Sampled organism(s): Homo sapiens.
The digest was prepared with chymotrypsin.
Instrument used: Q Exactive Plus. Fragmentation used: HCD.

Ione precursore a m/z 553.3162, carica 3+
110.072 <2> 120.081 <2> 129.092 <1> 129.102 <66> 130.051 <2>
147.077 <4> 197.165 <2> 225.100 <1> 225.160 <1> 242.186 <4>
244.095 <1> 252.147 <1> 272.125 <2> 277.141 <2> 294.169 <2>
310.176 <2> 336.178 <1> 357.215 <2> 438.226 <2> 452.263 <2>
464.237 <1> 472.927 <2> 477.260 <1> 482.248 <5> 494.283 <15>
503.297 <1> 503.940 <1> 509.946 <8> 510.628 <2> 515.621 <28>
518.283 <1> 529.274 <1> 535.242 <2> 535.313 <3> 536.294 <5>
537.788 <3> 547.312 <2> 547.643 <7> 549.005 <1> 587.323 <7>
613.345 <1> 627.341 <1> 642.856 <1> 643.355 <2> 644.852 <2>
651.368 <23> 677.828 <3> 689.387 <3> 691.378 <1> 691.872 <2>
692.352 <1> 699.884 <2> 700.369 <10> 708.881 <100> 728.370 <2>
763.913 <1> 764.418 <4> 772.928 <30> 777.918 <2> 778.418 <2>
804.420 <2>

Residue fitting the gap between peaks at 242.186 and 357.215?
That is a gap of 115.029, so it matches aspartate (D) (residue mass 115.027).

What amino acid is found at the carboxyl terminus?
The residue is glutamine (Q).

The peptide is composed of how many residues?
The peptide is 14 residues long.

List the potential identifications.
IKDKVNRDSVRSIQ (confidence 0.99)

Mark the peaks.
130.05	y(1)-NH3
147.08	y(1)
225.16	b(2)-NH3
242.19	b(2)
252.15	y(4)++
357.22	b(3)
503.30	y(4)
515.62	y(13)+++
529.27	y(9)-NH3++
537.79	y(9)++
547.31	precursor-H2O+++
547.64	precursor-NH3+++
587.32	y(10)++
642.86	y(11)-NH3++
651.37	y(11)++
689.39	y(6)
691.38	b(12)-NH3++
699.88	b(12)++
700.37	y(12)-NH3++
708.88	y(12)++
763.91	y(13)-H2O++
764.42	y(13)-NH3++
772.93	y(13)++
804.42	y(7)